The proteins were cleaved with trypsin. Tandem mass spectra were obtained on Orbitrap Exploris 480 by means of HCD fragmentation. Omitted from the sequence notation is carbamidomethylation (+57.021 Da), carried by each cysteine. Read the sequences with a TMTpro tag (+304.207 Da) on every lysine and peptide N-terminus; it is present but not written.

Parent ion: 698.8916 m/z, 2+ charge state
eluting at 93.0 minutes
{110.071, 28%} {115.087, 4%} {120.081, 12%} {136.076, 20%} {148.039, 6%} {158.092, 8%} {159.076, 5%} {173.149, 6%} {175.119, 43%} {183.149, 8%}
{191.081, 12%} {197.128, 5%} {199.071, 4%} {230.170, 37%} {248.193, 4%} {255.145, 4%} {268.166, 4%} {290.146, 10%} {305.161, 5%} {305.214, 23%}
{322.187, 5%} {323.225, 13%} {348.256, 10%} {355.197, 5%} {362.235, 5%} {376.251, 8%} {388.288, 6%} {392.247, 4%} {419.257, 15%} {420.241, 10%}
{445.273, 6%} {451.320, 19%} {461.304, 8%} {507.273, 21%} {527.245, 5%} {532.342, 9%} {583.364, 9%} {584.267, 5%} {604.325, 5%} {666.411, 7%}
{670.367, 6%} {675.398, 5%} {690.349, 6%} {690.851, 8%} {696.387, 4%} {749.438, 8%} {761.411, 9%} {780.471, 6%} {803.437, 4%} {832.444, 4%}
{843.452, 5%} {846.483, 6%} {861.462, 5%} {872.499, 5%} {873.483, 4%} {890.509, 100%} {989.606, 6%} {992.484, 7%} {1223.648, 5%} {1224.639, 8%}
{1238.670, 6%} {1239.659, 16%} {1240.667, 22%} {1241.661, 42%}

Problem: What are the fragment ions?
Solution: 175.119 y1; 322.187 y2; 890.509 y8; 392.247 b1; 507.273 b2; 604.325 b3; 861.462 b6; 158.092 y1-NH3; 305.161 y2-NH3; 872.499 y8-H2O; 873.483 y8-NH3; 843.452 b6-H2O; 268.166 internal PVA; 355.197 internal PVAS; 120.081 immonium F; 305.214 whole tag

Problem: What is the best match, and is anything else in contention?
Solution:
- SDPVASLTFR | near certain, 99%

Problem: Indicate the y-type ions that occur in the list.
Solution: y1, y2 and y8.

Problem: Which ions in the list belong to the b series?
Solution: b1, b2, b3 and b6.

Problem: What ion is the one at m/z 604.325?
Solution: Assignment for m/z 604.325: b3, i.e. the first 3 residues (SDP), charge 1+.

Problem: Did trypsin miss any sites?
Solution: Missed sites: 0.